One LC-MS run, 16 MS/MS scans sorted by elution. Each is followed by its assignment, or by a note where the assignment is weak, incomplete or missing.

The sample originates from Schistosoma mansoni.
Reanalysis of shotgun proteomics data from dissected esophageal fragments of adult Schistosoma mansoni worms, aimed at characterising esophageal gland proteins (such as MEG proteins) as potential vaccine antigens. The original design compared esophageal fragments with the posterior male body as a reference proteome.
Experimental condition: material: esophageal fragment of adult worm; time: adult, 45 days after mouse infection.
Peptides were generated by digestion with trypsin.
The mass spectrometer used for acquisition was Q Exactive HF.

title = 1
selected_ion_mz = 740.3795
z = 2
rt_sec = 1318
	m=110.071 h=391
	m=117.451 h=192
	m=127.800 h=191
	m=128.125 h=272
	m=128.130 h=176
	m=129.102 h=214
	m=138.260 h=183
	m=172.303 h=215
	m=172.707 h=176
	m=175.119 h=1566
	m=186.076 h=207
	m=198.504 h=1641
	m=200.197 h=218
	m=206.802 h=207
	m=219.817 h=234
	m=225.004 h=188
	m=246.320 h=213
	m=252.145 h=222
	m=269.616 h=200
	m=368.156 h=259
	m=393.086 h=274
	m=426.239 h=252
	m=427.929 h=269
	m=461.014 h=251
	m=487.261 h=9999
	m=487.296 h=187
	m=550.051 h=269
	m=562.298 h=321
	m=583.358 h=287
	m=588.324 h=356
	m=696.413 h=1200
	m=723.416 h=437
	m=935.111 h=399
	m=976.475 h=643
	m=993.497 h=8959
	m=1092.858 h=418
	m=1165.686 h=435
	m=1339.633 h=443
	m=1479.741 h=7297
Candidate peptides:
1. YRLESTKDPQSR, 90%
Modifications: none
Peak annotations:
m/z 175.119: y1
m/z 487.261: y4
m/z 562.298: b4
m/z 976.475: b8-NH3
m/z 993.497: b8

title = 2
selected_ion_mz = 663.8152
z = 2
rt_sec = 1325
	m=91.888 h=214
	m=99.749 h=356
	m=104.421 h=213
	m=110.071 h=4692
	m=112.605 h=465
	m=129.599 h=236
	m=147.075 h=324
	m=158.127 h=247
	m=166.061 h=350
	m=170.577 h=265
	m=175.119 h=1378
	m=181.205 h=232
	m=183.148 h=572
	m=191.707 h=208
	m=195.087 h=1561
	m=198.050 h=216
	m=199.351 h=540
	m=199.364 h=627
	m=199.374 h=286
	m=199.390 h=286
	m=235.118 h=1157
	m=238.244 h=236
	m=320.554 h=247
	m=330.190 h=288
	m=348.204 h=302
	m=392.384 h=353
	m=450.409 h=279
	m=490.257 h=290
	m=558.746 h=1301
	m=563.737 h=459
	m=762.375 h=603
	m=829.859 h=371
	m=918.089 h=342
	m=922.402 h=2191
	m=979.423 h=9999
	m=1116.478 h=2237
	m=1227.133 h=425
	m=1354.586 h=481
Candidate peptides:
1. LPHGC[+57.0215]GTNSVER, 99%
Modifications: carbamidomethylation on C5
Peak annotations:
m/z 110.071: H immonium
m/z 175.119: y1
m/z 183.148: a2
m/z 195.087: int. HG
m/z 235.118: int. PH
m/z 330.190: b3-H2O
m/z 348.204: b3
m/z 490.257: y4
m/z 558.746: y10(2+)
m/z 762.375: y7
m/z 922.402: y8
m/z 979.423: y9
m/z 1116.478: y10

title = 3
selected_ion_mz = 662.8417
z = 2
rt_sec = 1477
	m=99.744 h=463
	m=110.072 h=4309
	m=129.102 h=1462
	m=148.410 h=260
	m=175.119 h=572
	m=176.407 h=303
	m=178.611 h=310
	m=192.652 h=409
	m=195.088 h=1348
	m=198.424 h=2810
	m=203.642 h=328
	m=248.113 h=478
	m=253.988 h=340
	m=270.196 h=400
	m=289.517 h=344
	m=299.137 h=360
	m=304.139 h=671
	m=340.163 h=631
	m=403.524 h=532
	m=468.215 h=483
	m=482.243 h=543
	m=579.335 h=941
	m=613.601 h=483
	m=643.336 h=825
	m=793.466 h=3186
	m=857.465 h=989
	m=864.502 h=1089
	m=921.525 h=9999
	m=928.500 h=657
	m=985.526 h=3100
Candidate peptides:
1. TTHGATLAHM[+15.9949]IR, 90%
Modifications: oxidation on M10
Peak annotations:
m/z 110.072: H immonium
m/z 175.119: y1
m/z 340.163: b3
m/z 468.215: b5
m/z 579.335: y5-CH4SO
m/z 643.336: y5
m/z 793.466: y7-CH4SO
m/z 857.465: y7
m/z 864.502: y8-CH4SO
m/z 921.525: y9-CH4SO
m/z 928.500: y8
m/z 985.526: y9

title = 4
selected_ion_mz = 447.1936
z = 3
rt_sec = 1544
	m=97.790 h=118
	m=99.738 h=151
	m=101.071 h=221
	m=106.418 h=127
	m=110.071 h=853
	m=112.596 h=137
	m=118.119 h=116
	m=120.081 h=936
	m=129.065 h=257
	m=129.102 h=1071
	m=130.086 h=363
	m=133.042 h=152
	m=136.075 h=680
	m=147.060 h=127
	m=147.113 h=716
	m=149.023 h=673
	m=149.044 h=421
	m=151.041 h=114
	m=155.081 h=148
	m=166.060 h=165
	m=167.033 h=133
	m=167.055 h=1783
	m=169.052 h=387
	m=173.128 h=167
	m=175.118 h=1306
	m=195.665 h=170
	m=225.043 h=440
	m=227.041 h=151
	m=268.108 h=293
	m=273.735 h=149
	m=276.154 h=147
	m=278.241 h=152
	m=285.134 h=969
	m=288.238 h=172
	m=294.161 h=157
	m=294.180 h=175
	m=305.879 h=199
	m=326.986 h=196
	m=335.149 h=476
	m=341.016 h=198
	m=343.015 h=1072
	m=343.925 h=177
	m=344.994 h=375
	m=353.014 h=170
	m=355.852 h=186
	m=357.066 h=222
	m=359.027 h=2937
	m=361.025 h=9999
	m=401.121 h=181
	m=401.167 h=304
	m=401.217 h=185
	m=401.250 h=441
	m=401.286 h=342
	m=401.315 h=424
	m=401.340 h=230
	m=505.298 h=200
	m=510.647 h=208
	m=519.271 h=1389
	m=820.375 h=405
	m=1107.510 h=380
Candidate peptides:
1. FHQC[+57.0215]M[+15.9949]TALC[+57.0215]R, 90%
Modifications: carbamidomethylation on C4, oxidation on M5 and carbamidomethylation on C9
Peak annotations:
m/z 101.071: Q immonium
m/z 110.071: H immonium
m/z 120.081: F immonium
m/z 133.042: C(cam) immonium
m/z 175.118: y1
m/z 285.134: b2
m/z 335.149: y2
m/z 519.271: y4

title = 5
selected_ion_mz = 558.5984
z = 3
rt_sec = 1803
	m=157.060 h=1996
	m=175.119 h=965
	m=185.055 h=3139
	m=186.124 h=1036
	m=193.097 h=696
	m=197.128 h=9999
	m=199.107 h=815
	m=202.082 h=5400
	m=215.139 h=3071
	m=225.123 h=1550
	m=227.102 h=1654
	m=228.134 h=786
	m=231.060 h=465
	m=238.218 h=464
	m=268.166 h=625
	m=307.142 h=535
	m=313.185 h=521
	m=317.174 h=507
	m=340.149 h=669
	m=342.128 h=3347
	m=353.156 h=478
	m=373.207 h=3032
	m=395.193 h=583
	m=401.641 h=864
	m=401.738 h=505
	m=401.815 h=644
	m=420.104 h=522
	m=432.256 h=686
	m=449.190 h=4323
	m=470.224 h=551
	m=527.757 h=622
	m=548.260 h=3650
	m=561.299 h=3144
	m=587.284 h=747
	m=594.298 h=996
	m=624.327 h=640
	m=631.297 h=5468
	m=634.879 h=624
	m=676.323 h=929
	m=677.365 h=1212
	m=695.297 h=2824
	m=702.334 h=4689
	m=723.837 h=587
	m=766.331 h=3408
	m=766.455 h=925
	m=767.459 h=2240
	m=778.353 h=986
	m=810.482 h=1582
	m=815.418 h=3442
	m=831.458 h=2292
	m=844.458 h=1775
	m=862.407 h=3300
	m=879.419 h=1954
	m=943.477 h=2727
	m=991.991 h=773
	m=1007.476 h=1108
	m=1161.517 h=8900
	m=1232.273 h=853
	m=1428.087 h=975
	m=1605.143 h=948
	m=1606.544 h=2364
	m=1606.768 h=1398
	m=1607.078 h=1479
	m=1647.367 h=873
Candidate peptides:
1. SNLTNHQLAM[+15.9949]VC[+57.0215]NR, 99%
Modifications: oxidation on M10 and carbamidomethylation on C12
Peak annotations:
m/z 175.119: y1
m/z 185.055: b2-NH3
m/z 202.082: b2
m/z 313.185: int. QLA
m/z 353.156: int. TNH
m/z 449.190: y3
m/z 548.260: y4
m/z 631.297: y5-CH4SO
m/z 695.297: y5
m/z 702.334: y6-CH4SO
m/z 766.331: y6
m/z 778.353: b7-NH3
m/z 815.418: y7-CH4SO
m/z 879.419: y7
m/z 943.477: y8-CH4SO
m/z 1007.476: y8
Probable co-eluting peptide: EIDDPEDKKPSDWDEREK, charge 4, m/z 558.51; its peaks: y3 432.256, y4 561.299, y5 676.323, y6 862.407, y9 1161.517

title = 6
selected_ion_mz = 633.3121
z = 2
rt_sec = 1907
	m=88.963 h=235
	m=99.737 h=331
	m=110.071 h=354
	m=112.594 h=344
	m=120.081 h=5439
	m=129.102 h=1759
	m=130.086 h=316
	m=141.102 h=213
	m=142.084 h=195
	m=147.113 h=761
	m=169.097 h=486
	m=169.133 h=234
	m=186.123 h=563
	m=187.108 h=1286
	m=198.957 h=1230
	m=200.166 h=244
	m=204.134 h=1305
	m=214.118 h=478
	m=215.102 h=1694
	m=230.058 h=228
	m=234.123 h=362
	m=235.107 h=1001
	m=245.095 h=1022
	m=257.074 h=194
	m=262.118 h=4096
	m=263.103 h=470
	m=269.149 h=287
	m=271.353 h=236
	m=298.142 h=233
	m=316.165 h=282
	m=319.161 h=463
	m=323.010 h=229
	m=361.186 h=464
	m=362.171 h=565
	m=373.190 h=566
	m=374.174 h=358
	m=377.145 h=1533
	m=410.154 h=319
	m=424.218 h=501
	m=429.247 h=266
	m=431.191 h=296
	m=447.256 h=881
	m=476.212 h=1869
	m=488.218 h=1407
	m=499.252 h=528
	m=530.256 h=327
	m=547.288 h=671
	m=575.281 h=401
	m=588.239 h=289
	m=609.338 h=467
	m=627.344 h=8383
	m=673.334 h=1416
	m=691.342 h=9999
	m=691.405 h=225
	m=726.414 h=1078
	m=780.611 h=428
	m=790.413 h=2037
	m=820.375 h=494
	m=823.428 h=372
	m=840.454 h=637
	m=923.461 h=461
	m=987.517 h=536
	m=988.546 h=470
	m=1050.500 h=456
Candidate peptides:
1. VDFNVPM[+15.9949]KDGK, 99%
Modifications: oxidation on M7
Peak annotations:
m/z 120.081: F immonium
m/z 129.102: y1-H2O
m/z 130.086: y1-NH3
m/z 147.113: y1
m/z 186.123: y2-H2O
m/z 187.108: a2
m/z 204.134: y2
m/z 214.118: int. NV
m/z 215.102: b2
m/z 234.123: int. FN-CO
m/z 235.107: int. DF-CO
m/z 245.095: int. PM[+15.9949]
m/z 262.118: int. FN
m/z 263.103: int. DF
m/z 319.161: y3
m/z 361.186: int. FNV
m/z 362.171: b3
m/z 373.190: int. PM[+15.9949]K
m/z 377.145: int. DFN
m/z 429.247: y4-H2O
m/z 447.256: y4
m/z 476.212: b4
m/z 488.218: int. PM[+15.9949]KD
m/z 547.288: a5
m/z 575.281: b5
m/z 627.344: y6-CH4SO
m/z 673.334: y6-H2O
m/z 691.342: y6
m/z 726.414: y7-CH4SO
m/z 790.413: y7
m/z 840.454: y8-CH4SO
m/z 987.517: y9-CH4SO

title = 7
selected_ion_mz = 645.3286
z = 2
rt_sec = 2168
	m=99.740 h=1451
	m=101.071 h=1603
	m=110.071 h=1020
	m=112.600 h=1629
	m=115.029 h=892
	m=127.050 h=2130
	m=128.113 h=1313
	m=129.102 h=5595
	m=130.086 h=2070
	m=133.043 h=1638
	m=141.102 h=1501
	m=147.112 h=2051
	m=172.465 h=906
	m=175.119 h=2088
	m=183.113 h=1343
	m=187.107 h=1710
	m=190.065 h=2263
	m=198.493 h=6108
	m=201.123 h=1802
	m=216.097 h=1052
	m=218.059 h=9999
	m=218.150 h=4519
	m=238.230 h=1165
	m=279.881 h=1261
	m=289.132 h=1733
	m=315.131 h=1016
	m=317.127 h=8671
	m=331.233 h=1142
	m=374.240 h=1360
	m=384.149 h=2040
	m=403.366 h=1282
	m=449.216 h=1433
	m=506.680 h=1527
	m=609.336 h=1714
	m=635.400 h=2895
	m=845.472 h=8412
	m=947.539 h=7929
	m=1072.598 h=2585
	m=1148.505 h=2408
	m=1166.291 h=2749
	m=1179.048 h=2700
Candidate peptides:
1. C[+57.0215]GVQSNAELLAK, 99%
Modifications: carbamidomethylation on C1
Peak annotations:
m/z 101.071: Q immonium
m/z 129.102: y1-H2O
m/z 130.086: y1-NH3
m/z 133.043: a1
m/z 147.112: y1
m/z 190.065: a2
m/z 201.123: y2-NH3
m/z 216.097: int. QS
m/z 218.059: b2
m/z 218.150: y2
m/z 289.132: a3
m/z 315.131: int. NAE
m/z 317.127: b3
m/z 331.233: y3
m/z 845.472: y8
m/z 1072.598: y10

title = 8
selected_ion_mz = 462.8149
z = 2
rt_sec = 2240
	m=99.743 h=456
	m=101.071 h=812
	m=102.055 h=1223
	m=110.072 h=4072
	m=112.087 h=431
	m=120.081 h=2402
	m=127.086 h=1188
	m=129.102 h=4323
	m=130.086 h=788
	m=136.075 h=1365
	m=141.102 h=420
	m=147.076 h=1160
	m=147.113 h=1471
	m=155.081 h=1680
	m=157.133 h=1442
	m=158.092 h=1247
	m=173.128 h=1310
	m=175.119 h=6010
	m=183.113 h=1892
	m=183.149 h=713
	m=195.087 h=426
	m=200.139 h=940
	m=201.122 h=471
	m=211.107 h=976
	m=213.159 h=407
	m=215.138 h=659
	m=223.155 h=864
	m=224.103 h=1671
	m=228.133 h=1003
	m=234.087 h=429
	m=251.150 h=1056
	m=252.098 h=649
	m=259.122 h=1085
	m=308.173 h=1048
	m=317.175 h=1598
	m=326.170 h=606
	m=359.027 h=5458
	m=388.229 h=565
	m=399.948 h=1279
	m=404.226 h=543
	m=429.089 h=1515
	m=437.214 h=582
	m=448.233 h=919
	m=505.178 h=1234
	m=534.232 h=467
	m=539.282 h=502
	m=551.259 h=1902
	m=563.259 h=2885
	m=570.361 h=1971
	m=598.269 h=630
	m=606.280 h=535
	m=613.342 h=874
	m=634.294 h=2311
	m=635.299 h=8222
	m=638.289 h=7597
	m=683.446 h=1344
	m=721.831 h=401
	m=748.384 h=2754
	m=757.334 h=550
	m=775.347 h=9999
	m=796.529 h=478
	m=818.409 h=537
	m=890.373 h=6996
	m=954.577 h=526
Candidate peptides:
1. KIIPNIVK, 90%
Modifications: none
Peak annotations:
m/z 129.102: y1-H2O
m/z 130.086: y1-NH3
m/z 147.113: y1
m/z 570.361: y5
m/z 683.446: y6
m/z 796.529: y7
Probable co-eluting peptide: LNGPLDHSNFDR, charge 3, m/z 462.22; its peaks: y1 175.119, b2 228.133, y3 437.214, y4 551.259, y5 638.289, y6 775.347, y7 890.373

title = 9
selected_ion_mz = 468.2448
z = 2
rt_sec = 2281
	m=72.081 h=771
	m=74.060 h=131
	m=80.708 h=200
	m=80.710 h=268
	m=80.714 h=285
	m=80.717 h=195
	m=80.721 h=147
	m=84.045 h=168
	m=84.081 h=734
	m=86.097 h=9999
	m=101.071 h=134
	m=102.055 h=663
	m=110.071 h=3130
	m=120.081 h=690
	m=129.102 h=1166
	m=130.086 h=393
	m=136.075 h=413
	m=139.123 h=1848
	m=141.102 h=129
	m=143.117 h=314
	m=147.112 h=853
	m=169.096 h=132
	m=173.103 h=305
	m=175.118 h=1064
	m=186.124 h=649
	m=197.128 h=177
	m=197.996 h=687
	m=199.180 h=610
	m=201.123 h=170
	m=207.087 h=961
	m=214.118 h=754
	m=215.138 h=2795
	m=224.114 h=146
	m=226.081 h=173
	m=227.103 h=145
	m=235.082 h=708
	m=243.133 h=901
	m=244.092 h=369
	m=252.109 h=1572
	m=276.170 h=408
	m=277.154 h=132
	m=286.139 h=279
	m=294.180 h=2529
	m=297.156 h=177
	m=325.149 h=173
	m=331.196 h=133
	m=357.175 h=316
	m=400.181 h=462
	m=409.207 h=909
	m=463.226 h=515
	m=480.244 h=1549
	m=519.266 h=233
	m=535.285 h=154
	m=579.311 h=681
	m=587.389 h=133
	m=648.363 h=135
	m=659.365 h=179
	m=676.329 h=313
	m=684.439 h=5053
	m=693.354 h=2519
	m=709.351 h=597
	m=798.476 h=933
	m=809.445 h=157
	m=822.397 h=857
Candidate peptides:
1. LENVADFK, 99%
Modifications: none
Peak annotations:
m/z 72.081: V immonium
m/z 84.045: E-H2O immonium
m/z 84.081: K-NH3 immonium
m/z 86.097: L/I immonium
m/z 102.055: E immonium
m/z 120.081: F immonium
m/z 129.102: y1-H2O
m/z 130.086: y1-NH3
m/z 147.112: y1
m/z 186.124: int. NV-CO
m/z 214.118: int. NV
m/z 215.138: a2
m/z 226.081: int. EN-H2O
m/z 243.133: b2
m/z 244.092: int. EN
m/z 276.170: y2-H2O
m/z 277.154: y2-NH3
m/z 286.139: int. VAD
m/z 294.180: y2
m/z 357.175: b3
m/z 400.181: int. NVAD
m/z 409.207: y3
m/z 480.244: y4
m/z 579.311: y5
m/z 676.329: y6-NH3
m/z 693.354: y6
m/z 822.397: y7

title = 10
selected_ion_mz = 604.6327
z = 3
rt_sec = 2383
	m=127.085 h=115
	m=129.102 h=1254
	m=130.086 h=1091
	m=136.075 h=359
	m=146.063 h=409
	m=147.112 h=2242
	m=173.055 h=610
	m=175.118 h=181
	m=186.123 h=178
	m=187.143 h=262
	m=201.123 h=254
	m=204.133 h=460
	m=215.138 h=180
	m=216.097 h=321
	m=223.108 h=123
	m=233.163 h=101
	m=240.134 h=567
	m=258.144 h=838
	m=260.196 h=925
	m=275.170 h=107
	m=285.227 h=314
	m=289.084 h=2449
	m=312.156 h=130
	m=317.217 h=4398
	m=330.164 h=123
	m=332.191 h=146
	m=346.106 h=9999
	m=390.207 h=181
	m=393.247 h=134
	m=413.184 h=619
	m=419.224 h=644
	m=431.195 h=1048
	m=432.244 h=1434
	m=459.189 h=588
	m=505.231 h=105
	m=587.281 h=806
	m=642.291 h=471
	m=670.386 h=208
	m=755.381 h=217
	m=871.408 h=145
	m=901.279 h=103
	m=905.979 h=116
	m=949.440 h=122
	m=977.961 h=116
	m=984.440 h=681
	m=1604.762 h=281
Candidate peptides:
1. LTDLATNVNDLHDQSR, 90%
Modifications: none
Peak annotations:
m/z 175.118: y1
m/z 187.143: a2
m/z 215.138: b2
m/z 312.156: b3-H2O
m/z 330.164: b3
m/z 390.207: y3
m/z 505.231: y4
m/z 642.291: y5
m/z 755.381: y6
m/z 984.440: y8

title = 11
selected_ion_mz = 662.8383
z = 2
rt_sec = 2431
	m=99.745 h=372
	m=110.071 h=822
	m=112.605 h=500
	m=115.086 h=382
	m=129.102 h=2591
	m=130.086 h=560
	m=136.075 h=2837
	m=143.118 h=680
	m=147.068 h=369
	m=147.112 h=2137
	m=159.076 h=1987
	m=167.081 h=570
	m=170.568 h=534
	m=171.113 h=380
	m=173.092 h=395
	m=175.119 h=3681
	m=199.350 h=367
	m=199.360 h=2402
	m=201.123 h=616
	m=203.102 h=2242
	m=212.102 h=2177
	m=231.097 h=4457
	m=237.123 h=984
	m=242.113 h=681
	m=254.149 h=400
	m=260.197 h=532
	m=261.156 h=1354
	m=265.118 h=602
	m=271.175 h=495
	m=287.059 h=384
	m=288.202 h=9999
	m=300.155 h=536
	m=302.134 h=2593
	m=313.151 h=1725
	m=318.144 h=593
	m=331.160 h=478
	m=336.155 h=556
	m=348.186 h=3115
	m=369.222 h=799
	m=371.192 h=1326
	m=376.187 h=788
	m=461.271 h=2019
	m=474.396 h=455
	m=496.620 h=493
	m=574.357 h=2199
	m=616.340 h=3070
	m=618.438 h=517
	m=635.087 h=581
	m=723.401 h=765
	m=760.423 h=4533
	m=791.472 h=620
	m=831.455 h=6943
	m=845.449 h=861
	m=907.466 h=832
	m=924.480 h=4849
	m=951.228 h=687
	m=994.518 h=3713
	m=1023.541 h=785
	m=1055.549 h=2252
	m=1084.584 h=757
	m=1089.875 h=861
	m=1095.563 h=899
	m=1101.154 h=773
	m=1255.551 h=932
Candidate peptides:
1. ASATYAGELISNK, 99%
Modifications: none
Peak annotations:
m/z 129.102: y1-H2O
m/z 130.086: y1-NH3
m/z 136.075: Y immonium
m/z 147.112: y1
m/z 159.076: b2
m/z 212.102: b3-H2O
m/z 261.156: y2
m/z 300.155: int. GEL
m/z 313.151: b4-H2O
m/z 318.144: int. ATY-H2O
m/z 331.160: b4
m/z 336.155: int. ATY
m/z 348.186: y3
m/z 371.192: int. AGEL
m/z 461.271: y4
m/z 574.357: y5
m/z 760.423: y7
m/z 831.455: y8
m/z 994.518: y9
m/z 1095.563: y10

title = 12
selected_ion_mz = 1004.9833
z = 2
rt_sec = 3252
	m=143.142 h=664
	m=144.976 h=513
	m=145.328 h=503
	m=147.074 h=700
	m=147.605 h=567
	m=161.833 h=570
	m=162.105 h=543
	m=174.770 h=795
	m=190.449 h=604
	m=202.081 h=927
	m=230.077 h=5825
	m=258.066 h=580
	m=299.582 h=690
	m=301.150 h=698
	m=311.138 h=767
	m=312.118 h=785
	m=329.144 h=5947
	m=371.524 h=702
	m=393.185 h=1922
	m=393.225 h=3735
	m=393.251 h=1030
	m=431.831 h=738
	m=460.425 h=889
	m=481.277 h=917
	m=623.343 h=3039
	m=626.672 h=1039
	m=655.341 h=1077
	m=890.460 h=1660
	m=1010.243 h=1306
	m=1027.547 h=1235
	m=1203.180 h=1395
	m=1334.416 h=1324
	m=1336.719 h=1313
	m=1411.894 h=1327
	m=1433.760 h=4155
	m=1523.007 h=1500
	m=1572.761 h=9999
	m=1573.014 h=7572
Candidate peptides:
1. NDVC[+57.0215]SPGGTTIQGVYALEK, 90%
Modifications: carbamidomethylation on C4
Peak annotations:
m/z 202.081: a2
m/z 230.077: b2
m/z 301.150: a3
m/z 311.138: b3-H2O
m/z 312.118: b3-NH3
m/z 329.144: b3
m/z 623.343: y5
m/z 890.460: y17(2+)
m/z 1336.719: y13
m/z 1433.760: y14

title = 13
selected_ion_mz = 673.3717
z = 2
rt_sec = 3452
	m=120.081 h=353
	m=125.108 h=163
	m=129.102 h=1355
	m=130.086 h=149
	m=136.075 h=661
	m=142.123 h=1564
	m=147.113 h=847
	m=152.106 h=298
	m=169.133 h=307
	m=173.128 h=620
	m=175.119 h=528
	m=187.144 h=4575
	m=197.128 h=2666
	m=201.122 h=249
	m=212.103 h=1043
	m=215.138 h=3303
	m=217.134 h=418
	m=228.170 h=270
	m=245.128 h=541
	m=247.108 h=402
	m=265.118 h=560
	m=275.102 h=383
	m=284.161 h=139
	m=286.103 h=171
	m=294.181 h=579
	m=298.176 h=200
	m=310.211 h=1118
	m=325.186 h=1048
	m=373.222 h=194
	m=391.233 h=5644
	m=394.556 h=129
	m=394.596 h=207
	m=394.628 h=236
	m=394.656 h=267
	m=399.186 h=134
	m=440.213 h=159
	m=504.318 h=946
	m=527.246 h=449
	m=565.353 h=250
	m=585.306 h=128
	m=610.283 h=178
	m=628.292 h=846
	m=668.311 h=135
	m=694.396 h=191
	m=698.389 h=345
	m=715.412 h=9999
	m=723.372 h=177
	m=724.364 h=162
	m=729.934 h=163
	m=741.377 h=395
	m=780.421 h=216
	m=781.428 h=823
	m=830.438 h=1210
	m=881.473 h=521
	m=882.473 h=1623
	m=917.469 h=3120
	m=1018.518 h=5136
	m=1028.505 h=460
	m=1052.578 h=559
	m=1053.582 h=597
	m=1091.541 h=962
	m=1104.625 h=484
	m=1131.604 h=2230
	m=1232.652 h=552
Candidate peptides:
1. ITLTSDPNLPFK, 99%
Modifications: none
Peak annotations:
m/z 120.081: F immonium
m/z 129.102: y1-H2O
m/z 130.086: y1-NH3
m/z 147.113: y1
m/z 187.144: a2
m/z 197.128: b2-H2O
m/z 212.103: int. PN
m/z 215.138: b2
m/z 217.134: int. PF-CO
m/z 245.128: int. PF
m/z 294.181: y2
m/z 310.211: b3-H2O
m/z 325.186: int. PNL
m/z 373.222: y3-H2O
m/z 391.233: y3
m/z 440.213: int. DPNL
m/z 504.318: y4
m/z 698.389: y6-NH3
m/z 715.412: y6
m/z 830.438: y7
m/z 917.469: y8
m/z 1018.518: y9
m/z 1131.604: y10
m/z 1232.652: y11

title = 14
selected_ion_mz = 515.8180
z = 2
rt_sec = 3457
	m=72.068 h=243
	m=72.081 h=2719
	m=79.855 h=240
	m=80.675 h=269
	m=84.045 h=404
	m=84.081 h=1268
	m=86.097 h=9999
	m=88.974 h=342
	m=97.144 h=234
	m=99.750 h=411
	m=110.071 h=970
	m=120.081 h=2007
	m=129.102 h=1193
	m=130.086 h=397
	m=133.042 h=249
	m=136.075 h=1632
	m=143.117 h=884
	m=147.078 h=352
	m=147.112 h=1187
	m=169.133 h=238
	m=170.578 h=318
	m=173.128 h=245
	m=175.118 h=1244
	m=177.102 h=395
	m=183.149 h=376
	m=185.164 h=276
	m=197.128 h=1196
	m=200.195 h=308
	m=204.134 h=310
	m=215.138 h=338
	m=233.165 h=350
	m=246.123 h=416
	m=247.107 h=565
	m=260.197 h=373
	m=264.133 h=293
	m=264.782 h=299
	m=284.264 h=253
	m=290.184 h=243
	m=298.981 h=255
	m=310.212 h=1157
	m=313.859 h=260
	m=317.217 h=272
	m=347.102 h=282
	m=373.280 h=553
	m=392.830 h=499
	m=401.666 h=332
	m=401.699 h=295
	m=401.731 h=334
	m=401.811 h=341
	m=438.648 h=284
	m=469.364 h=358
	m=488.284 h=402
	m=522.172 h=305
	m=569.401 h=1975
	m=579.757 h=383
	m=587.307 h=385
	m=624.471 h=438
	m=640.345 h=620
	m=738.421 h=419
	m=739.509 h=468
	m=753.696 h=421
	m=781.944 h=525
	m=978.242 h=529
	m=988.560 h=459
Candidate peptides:
1. QYGLPVILK, 98%
Modifications: none
Peak annotations:
m/z 72.081: V immonium
m/z 84.045: Q-NH3 immonium
m/z 84.081: K-NH3 immonium
m/z 86.097: L/I immonium
m/z 129.102: y1-H2O
m/z 130.086: y1-NH3
m/z 136.075: Y immonium
m/z 147.112: y1
m/z 169.133: int. PV-CO
m/z 197.128: int. PV
m/z 260.197: y2
m/z 264.133: a2
m/z 310.212: int. LPV
m/z 373.280: y3
m/z 569.401: y5
m/z 640.345: b6-H2O
m/z 739.509: y7

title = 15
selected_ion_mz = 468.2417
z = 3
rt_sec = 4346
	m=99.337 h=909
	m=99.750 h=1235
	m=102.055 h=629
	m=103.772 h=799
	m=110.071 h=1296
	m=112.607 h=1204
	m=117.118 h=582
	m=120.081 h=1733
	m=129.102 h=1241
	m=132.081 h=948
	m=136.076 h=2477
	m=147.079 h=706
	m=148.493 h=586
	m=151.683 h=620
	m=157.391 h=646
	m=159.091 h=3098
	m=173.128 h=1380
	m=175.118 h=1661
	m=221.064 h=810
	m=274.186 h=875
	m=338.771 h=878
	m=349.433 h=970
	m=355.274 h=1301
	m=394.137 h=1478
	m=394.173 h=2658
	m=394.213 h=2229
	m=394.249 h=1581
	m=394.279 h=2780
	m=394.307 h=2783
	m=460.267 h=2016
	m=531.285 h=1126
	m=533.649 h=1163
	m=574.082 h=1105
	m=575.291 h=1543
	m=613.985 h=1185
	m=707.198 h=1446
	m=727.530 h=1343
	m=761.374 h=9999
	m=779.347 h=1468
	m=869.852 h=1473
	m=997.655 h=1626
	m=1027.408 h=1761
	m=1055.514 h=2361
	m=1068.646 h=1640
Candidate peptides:
1. TVENVVWDWVR, 99%
Modifications: none
Peak annotations:
m/z 102.055: E immonium
m/z 159.091: W immonium
m/z 173.128: a2
m/z 175.118: y1
m/z 274.186: y2
m/z 460.267: y3
m/z 575.291: y4
m/z 761.374: y5

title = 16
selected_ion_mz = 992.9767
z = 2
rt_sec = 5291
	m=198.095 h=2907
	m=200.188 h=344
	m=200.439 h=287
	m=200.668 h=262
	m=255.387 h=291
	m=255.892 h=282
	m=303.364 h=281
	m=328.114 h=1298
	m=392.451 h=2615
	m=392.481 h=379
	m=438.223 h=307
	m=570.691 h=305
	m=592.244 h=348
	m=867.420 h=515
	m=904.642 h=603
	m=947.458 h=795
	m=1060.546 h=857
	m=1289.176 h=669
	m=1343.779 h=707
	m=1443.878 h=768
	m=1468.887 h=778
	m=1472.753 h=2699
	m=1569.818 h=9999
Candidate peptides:
1. ANPDDPMALLELIGAC[+57.0215]ER, 60%
Peak annotations:
m/z 592.244: y5
m/z 947.458: y8
m/z 1060.546: y9
m/z 1472.753: y13